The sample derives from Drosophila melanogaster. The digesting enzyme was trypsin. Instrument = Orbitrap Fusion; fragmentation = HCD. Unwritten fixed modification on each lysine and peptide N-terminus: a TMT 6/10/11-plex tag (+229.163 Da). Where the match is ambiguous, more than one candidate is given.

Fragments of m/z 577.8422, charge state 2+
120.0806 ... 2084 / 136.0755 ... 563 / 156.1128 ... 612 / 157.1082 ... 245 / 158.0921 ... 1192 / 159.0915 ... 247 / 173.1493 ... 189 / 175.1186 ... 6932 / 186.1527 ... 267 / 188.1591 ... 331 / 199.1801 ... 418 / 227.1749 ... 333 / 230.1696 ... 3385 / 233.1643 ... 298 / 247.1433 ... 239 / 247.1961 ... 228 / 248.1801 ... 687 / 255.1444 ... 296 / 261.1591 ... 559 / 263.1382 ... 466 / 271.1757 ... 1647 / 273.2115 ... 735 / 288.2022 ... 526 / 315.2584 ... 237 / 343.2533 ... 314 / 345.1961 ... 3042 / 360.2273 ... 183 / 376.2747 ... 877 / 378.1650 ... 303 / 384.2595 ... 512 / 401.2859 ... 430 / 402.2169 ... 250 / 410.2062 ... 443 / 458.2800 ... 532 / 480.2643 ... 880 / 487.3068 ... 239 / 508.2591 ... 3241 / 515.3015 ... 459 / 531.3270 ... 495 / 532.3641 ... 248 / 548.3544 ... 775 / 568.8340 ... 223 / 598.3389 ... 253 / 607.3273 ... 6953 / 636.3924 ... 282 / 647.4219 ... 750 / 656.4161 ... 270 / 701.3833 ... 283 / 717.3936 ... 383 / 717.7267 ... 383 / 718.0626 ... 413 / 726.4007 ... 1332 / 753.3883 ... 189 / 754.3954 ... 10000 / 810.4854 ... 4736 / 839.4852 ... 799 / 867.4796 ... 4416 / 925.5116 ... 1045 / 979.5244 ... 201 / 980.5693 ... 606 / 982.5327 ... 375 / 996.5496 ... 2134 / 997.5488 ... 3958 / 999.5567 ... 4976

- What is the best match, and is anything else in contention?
  1) DYVFLLR: 0.99

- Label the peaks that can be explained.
  immonium F (120.0806); immonium Y (136.0755); y(1)-H2O (157.1082); y(1)-NH3 (158.0921); y(1) (175.1186); LL-CO internal (199.1801); LL internal (227.1749); cleaved tag (230.1696); FL-CO internal (233.1643); VF internal (247.1433); FL internal (261.1591); YV internal (263.1382); y(2)-NH3 (271.1757); y(2) (288.2022); b(1) (345.1961); VFL internal (360.2273); y(3)-NH3 (384.2595); y(3) (401.2859); YVF internal (410.2062); a(2) (480.2643); b(2) (508.2591); y(4)-NH3 (531.3270); y(4) (548.3544); parent-H2O++ (568.8340); b(3) (607.3273); y(5) (647.4219); a(4) (726.4007); b(4) (754.3954); y(6) (810.4854); a(5) (839.4852); b(5) (867.4796); b(6) (980.5693)